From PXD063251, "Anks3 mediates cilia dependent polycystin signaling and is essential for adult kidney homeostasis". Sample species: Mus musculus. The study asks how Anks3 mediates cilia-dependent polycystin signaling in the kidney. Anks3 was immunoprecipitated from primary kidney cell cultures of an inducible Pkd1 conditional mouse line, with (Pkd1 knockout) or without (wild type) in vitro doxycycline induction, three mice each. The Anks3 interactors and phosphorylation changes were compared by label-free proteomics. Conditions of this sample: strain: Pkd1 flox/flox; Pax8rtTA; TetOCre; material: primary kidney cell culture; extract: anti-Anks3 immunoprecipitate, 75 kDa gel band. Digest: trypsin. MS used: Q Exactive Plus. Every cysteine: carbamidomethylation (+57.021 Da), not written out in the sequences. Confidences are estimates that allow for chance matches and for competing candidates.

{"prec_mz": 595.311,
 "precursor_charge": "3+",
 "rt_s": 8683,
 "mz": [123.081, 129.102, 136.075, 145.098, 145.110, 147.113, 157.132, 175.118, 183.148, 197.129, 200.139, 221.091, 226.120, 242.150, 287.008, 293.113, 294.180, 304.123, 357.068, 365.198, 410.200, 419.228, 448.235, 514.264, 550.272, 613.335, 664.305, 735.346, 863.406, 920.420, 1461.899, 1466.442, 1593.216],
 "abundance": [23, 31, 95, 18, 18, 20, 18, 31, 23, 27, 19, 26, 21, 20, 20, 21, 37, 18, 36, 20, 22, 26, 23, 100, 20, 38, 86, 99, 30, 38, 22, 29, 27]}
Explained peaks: 175.118 -> y(1) +R; 448.235 -> y(3) +CL; 664.305 -> y(5) +SE; 735.346 -> y(6) +A; 863.406 -> y(7) +Q; 920.420 -> y(8) +G; 226.120 -> b(2) +QP; 419.228 -> b(4)-17; 550.272 -> b(5)-17; 242.150 -> int ALG
Call: QPPLMLALGQASECLR
Estimated confidence: 0.90
Competing matches: none
Modifications: only the fixed ones; Calculated mass: 1782.9121 Da; Intensity explained: 36%; Bonds covered: 7 of 15; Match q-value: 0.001; Protein: Ran-binding protein 10 (Ranbp10, Q6VN19); Neutral mass: 1782.911 Da; Order not fixed by the main ion series: Q1-P2, P3-L8, S12-E13, C14-L15